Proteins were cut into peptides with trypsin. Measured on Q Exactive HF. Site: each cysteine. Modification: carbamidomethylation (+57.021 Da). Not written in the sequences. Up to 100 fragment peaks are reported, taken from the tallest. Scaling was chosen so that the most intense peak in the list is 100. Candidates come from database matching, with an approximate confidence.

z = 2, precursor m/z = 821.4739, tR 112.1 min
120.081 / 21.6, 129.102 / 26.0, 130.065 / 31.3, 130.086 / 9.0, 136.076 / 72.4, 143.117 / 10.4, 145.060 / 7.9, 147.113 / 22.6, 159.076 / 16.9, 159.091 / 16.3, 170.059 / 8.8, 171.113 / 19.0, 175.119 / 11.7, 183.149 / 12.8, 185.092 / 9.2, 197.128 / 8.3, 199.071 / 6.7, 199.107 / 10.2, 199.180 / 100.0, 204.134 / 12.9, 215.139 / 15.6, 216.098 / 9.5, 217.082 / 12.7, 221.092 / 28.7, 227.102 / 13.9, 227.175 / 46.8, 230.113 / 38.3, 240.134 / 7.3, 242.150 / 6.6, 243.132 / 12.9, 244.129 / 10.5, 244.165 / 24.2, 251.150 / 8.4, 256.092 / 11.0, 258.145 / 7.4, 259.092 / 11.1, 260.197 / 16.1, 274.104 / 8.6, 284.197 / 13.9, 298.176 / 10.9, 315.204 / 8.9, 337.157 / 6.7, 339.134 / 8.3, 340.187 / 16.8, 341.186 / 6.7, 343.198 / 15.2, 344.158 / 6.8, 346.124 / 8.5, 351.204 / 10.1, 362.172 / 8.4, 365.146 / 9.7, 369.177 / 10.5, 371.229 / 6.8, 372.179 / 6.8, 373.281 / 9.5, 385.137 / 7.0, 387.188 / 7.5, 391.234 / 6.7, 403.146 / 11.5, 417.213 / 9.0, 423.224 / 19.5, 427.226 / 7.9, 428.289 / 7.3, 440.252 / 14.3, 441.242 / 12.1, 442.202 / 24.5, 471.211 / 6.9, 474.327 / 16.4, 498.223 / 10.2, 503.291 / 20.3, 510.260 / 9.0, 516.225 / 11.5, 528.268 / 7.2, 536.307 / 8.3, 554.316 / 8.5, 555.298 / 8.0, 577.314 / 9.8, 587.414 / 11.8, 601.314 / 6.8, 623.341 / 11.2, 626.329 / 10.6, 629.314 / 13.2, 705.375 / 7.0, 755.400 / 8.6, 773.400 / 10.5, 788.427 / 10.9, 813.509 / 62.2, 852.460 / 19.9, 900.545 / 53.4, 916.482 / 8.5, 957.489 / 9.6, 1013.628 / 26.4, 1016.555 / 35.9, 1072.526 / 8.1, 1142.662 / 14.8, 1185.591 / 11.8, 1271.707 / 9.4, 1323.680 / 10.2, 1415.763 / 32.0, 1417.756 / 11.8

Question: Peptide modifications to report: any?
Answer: Modifications to report: none.

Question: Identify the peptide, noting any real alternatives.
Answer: LLGSEELSPELTILK
Match probability: 90%

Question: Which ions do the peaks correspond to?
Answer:
a2: 199.18
y7: 813.51
y8: 900.55
b2: 227.18
y13: 1415.76
y9: 1013.63
y1-H2O: 129.10
y1: 147.11
int PEL: 340.19
y4: 474.33
y2: 260.20
y10: 1142.66
b3: 284.20
b6: 629.31
y5: 587.41
int GSEE: 403.15
int GSE-H2O: 256.09
int LSP: 298.18
y3: 373.28
y11: 1271.71
y1-NH3: 130.09
int GSE: 274.10
int SEE: 346.12
int PELTI: 554.32
int LGSE: 387.19
int LGS: 258.15
int LGS-H2O: 240.13
b4: 371.23
int EEL: 372.18
Likely co-fragmented peptide: YGVSGYPTIQWFPK/2 at m/z 821.92, with b2 221.09, y2 244.17, y3 391.23, y4 577.31, y5 705.38, y8 1016.56, y11 1323.68